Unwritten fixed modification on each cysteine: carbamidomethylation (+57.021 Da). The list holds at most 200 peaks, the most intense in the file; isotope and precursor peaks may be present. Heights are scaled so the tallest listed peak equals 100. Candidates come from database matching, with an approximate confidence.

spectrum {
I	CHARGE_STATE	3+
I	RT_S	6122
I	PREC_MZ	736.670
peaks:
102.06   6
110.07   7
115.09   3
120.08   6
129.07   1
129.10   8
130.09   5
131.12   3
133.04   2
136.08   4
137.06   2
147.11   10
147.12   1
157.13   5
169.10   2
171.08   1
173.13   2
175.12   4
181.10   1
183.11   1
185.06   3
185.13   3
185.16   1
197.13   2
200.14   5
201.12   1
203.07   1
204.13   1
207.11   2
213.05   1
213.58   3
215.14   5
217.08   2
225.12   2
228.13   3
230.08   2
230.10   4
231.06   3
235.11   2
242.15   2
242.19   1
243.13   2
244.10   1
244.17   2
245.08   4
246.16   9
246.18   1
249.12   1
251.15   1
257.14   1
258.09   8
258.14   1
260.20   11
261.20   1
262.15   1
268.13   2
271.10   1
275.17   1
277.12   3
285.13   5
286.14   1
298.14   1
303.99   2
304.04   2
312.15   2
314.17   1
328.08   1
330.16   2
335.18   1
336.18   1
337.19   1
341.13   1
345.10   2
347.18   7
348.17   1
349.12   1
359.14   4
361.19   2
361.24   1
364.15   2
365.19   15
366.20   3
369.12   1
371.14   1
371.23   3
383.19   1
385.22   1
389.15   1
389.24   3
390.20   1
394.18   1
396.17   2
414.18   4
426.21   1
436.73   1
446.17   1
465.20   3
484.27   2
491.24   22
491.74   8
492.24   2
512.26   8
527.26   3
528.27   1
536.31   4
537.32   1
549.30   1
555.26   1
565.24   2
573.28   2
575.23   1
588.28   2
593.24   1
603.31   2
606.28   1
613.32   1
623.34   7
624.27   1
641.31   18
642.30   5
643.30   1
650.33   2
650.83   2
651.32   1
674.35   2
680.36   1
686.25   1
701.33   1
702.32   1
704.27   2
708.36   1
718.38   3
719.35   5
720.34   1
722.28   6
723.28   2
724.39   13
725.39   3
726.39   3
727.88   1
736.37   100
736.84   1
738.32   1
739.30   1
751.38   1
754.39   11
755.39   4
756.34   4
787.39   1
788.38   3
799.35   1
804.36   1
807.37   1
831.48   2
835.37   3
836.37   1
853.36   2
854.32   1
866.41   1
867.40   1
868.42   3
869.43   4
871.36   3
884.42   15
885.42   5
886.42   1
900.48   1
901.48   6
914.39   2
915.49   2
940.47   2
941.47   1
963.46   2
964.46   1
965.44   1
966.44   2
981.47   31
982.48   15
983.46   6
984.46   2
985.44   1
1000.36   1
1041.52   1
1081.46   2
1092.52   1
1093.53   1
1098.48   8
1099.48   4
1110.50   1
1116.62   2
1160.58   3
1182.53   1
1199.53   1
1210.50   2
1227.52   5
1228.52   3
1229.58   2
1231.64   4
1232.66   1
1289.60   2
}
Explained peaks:
* 102.06 = imm E
* 110.07 = imm H
* 120.08 = imm F
* 129.10 = y1-H2O
* 130.09 = y1-NH3
* 133.04 = imm C(cam)
* 147.11 = y1
* 200.14 = a2
* 203.07 = DD-CO internal
* 207.11 = SF-CO internal
* 215.14 = EL-CO internal
* 217.08 = DE-CO internal
* 225.12 = EL-H2O internal
* 228.13 = b2
* 230.08 = ND internal
* 231.06 = DD internal
* 235.11 = SF internal
* 242.19 = y2-H2O
* 243.13 = EL internal
* 245.08 = DE internal
* 249.12 = FE-CO internal
* 251.15 = IH internal
* 257.14 = HF-CO internal
* 258.09 = PC internal
* 260.20 = y2
* 261.20 = y2 isotope
* 277.12 = FE internal
* 285.13 = HF internal
* 286.14 = HF internal isotope
* 341.13 = PCT-H2O internal
* 345.10 = NDD internal
* 347.18 = b3-H2O
* 349.12 = CTS internal
* 359.14 = PCT internal
* 364.15 = SFE internal
* 365.19 = b3
* 366.20 = b3 isotope
* 371.23 = y3-H2O
* 389.24 = y3
* 390.20 = FEL internal
* 396.17 = HFE-H2O internal
* 414.18 = HFE internal
* 426.21 = b7-NH3^2+
* 446.17 = PCTS internal
* 465.20 = TSFE internal
* 491.24 = y8^2+
* 491.74 = y8^2+ isotope
* 492.24 = y8^2+ 2nd isotope
* 512.26 = b4
* 527.26 = IHFE internal
* 528.27 = IHFE internal isotope
* 536.31 = y4
* 537.32 = y4 isotope
* 593.24 = PCTSF internal
* 623.34 = y5
* 641.31 = b5
* 642.30 = b5 isotope
* 643.30 = b5 2nd isotope
* 722.28 = PCTSFE internal
* 723.28 = PCTSFE internal isotope
* 724.39 = y6
* 725.39 = y6 isotope
* 726.39 = a6
* 754.39 = b6
* 866.41 = y7-H2O
* 884.42 = y7
* 885.42 = y7 isotope
* 886.42 = y7 2nd isotope
* 963.46 = y8-H2O
* 964.46 = y8-H2O isotope
* 965.44 = b8-H2O
* 966.44 = b8-NH3
* 981.47 = y8
* 982.48 = y8 isotope
* 983.46 = b8
* 984.46 = b8 isotope
* 1081.46 = b9-NH3
* 1098.48 = b9
* 1099.48 = b9 isotope
* 1199.53 = a10
* 1210.50 = b10-NH3
* 1227.52 = b10
* 1228.52 = b10 isotope
First choice: NIHFELNDDEPCTSFELK
Assignment confidence: 99%
Also possible: none
Modified residues: only the fixed ones
Calculated monoisotopic mass: 2206.9841 Da
Cleavages seen: 15 of 17
Species: Helicobacter cinaedi
Order not shown by the fragments: N1-I2, N7-D8
Further peaks fit a co-eluting peptide: LQDGDIIEIDTLK [z=2] - b2 242.15, y3 361.24, b7 755.39, y7 831.48, y10 1116.62, y11 1231.64

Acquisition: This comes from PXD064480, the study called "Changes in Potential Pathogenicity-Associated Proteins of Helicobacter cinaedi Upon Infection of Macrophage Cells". Sampled organism(s): Helicobacter cinaedi CCUG 18818 = ATCC BAA-847. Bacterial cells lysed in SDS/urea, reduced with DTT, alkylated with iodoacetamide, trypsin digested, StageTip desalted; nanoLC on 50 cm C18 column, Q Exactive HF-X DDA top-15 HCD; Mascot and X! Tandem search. Sample conditions: strain: ATCC BAA-847. Proteolysis was carried out with trypsin.